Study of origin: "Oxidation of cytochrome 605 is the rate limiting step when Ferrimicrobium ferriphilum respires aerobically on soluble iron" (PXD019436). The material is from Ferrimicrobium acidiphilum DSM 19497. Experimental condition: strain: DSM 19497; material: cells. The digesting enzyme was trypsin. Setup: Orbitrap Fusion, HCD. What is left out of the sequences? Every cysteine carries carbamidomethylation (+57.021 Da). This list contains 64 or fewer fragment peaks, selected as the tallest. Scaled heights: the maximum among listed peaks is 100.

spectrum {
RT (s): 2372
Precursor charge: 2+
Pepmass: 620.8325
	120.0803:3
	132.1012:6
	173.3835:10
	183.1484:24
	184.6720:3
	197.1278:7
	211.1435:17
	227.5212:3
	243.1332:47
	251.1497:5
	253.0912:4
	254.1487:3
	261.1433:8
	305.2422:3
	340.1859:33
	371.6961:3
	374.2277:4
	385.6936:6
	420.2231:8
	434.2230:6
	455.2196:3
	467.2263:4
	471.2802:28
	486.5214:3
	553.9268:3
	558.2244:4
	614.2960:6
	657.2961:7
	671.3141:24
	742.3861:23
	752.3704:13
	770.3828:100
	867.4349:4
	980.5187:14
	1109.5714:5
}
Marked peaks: y1 +L at 132.1012, y2 +E at 261.1433, y3 +I at 374.2277, y4 +P at 471.2802, b2 +LH at 251.1497, b4 +DT at 467.2263, b5 +F at 614.2960, b6 +G at 671.3141, b7 +V at 770.3828, b7(2+) at 385.6936, b8 +P at 867.4349, b8(2+) at 434.2230, b9 +I at 980.5187, b10 +E at 1109.5714, y2-H2O at 243.1332, b7-H2O at 752.3704, a7 at 742.3861, PI-CO internal at 183.1484, VP internal at 197.1278, PI internal at 211.1435, HD internal at 253.0912, GVP internal at 254.1487, PIE internal at 340.1859, imm(F) at 120.0803
Possible sequences:
1) LHDTFGVPIEL (confident)
Modified residues: none
Formula: C58H89N13O17
Error: +0.4 ppm
Backbone bonds with an ion: 8 of 10
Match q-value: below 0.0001
Taxon: Ferrimicrobium acidiphilum
Cleavage: one end was not made by the enzyme
Order not fixed by the main ion series: L1-H2, D3-T4